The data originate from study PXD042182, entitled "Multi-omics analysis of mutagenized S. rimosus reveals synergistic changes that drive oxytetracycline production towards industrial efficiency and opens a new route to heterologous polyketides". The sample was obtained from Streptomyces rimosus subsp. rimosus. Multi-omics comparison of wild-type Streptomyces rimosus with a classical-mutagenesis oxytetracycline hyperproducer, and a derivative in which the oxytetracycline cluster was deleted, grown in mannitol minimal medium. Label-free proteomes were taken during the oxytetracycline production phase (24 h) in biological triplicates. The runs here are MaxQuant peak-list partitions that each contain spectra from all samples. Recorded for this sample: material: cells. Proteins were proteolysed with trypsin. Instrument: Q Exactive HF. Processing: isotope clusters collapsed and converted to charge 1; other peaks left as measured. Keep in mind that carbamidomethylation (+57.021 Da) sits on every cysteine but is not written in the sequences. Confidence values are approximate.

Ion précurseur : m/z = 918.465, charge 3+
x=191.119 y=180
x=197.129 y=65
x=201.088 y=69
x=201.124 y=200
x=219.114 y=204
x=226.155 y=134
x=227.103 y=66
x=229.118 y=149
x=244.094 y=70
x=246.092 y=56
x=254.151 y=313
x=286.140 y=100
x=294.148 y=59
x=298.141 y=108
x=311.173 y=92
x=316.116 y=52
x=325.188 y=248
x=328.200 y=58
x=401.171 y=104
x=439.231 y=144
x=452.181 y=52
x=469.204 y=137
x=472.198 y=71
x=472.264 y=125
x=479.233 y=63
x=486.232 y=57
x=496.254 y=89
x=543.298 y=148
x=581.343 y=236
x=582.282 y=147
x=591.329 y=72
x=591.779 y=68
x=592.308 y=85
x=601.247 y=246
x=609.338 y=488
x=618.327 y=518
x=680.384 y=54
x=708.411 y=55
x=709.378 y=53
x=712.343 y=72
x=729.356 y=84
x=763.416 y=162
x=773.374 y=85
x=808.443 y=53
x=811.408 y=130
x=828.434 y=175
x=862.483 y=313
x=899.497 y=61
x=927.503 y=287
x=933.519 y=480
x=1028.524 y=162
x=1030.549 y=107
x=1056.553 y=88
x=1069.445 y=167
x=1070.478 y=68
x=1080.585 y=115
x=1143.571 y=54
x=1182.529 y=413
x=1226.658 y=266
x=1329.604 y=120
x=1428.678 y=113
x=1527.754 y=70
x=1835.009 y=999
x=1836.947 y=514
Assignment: DLGDAEPEAGNLFVVPGVGQGLPGVAFAG (prob. 90%)
Matched intensity: 38%
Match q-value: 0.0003
Protein: L-arabinolactonase (araB1, A0ABY3ZAB3)
Residues: 252-280
Neutral mass: 2752.373 Da
Peak assignments:
- 618.327: y7
- 1182.529: b12
- 254.151: int VPG
- 1226.658: y14
- 325.188: int GLPG
- 601.247: b6
- 201.124: a2
- 1069.445: b11
- 229.118: b2
- 543.298: int PGVAFA
- 439.231: int PGVGQ
- 469.204: int PEAGN
- 1329.604: b13
- 1428.678: b14
- 298.141: int AEP
- 401.171: b4
- 286.140: b3
- 311.173: int PGVG
- 496.254: int PGVGQG
- 472.198: b5
- 244.094: int GDA
- 1527.754: b15
- 294.148: y3
- 316.116: int DAE